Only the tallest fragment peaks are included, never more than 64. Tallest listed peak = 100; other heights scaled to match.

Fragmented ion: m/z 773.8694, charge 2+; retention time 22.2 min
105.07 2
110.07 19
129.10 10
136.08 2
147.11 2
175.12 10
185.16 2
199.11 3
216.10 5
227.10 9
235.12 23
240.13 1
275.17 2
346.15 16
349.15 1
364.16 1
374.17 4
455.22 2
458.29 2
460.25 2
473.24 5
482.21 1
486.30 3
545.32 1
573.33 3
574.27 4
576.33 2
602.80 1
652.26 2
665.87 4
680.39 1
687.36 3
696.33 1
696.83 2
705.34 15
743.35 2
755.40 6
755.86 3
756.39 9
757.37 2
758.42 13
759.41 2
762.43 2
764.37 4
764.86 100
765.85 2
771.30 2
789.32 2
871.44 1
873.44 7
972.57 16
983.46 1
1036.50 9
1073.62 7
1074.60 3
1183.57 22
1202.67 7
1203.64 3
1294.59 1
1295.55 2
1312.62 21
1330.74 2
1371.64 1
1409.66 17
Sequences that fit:
1. HPEFYDANSPTLR	confident
Chemical formula: C69H99N19O22 | Calculated mass: 1545.7212 Da | Intensity explained: 71% | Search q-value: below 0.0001 | From protein: DNA ligase (ligA, F0RF96) | Location: 48-60 | Precursor neutral mass: 1545.724 Da | Order not fixed by the main ion series: P10-L12
Labelled peaks:
ion	m/z
imm(H)	110.07
imm(Y)	136.08
y1	175.12
internal PT	199.11
internal PE	227.10
b2	235.12
b3-18	346.15
b3	364.16
internal PEF	374.17
y4	486.30
y5	573.33
internal PEFYD	652.26
y6	687.36
y12-18^2+	696.33
y12-17^2+	696.83
y12^2+	705.34
y7	758.42
precursor-18^2+	764.86
b6-18	771.30
b6	789.32
y8	873.44
y9	1036.50
y10	1183.57
y11-18	1294.59
y11	1312.62
y12	1409.66
Probable second peptide in the scan: SQKETPLSVTSLGAK (2+, m/z 773.43): y1 147.11, b2 216.10, y3 275.17, b4 473.24, y6 576.33, y10 972.57, y11 1073.62

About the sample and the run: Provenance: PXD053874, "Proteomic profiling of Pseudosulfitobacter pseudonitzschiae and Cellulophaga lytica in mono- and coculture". The study's record names Cellulophaga lytica and Pseudosulfitobacter pseudonitzschiae. Cleaved with trypsin. Instrument used: Orbitrap Exploris 480. Fragmentation used: HCD.